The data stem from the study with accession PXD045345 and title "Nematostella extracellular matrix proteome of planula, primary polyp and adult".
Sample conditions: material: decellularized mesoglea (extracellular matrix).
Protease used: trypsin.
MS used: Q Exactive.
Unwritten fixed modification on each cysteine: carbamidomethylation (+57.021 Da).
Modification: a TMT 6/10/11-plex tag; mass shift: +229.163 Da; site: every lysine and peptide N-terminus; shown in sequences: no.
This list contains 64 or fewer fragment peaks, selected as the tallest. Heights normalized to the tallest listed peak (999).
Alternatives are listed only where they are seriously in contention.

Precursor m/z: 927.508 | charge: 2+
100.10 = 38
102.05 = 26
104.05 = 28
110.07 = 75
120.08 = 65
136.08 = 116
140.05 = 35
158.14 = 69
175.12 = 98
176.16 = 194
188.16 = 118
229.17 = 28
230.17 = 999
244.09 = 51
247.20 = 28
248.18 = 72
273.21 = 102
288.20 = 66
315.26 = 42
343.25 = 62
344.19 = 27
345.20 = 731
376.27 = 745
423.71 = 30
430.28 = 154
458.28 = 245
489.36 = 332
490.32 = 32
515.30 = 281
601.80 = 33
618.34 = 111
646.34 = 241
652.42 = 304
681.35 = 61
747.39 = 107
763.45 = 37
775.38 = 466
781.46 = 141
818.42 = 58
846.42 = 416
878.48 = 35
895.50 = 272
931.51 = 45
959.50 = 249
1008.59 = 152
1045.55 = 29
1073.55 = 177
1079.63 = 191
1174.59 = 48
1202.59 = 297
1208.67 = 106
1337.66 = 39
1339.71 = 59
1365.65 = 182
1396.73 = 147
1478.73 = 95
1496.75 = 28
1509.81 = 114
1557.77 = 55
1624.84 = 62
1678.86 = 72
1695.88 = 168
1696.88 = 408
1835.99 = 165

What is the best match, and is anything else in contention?
DLGMEALNEYLK, 99%

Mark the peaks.
102.05 imm E
104.05 imm M
136.08 imm Y
230.17 cleaved tag
244.09 internal NE
345.20 b1
376.27 y1
430.28 a2
458.28 b2
489.36 y2
515.30 b3
646.34 b4
652.42 y3
747.39 a5
763.45 y4-H2O
775.38 b5
781.46 y4
818.42 a6
846.42 b6
878.48 y5-NH3
895.50 y5
931.51 a7
959.50 b7
1008.59 y6
1045.55 a8
1073.55 b8
1079.63 y7
1174.59 a9
1202.59 b9
1208.67 y8
1337.66 a10
1339.71 y9
1365.65 b10
1396.73 y10
1478.73 b11
1509.81 y11

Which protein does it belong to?
10-formyltetrahydrofolate dehydrogenase (NEMVEDRAFT_v1g200699, A7RQR3), residues 855 to 866.

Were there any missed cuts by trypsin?
None.